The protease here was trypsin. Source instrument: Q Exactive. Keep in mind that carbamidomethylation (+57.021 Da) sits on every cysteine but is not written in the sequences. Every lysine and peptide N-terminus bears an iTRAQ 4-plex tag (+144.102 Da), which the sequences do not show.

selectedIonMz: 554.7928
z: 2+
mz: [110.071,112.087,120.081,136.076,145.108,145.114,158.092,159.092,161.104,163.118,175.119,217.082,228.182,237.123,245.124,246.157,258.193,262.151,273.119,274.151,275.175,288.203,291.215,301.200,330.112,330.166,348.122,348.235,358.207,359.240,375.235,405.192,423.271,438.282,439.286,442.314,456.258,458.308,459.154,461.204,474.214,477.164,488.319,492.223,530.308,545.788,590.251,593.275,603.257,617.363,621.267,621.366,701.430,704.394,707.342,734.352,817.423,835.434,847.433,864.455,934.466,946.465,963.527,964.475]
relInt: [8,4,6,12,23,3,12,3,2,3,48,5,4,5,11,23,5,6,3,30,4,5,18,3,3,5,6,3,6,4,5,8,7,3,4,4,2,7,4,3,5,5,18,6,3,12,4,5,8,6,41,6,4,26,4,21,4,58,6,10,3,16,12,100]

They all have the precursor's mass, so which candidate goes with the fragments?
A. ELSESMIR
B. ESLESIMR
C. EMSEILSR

Choice C (EMSEILSR).

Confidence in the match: secure
Peaks accounted for: 112.087 imm(R-NH3) | 145.108 whole tag | 158.092 y1-NH3 | 175.119 y1 | 217.082 SE internal | 245.124 y2-NH3 | 246.157 a1 | 262.151 y2 | 274.151 b1 | 330.112 MSE-H2O internal | 330.166 SEI internal | 348.122 MSE internal | 358.207 y3-NH3 | 375.235 y3 | 405.192 b2 | 461.204 MSEI internal | 474.214 b3-H2O | 488.319 y4 | 492.223 b3 | 545.788 precursor-H2O^2+ | 593.275 a4 | 603.257 b4-H2O | 617.363 y5 | 621.267 b4 | 704.394 y6 | 734.352 b5 | 817.423 y7-H2O | 835.434 y7 | 847.433 b6 | 934.466 b7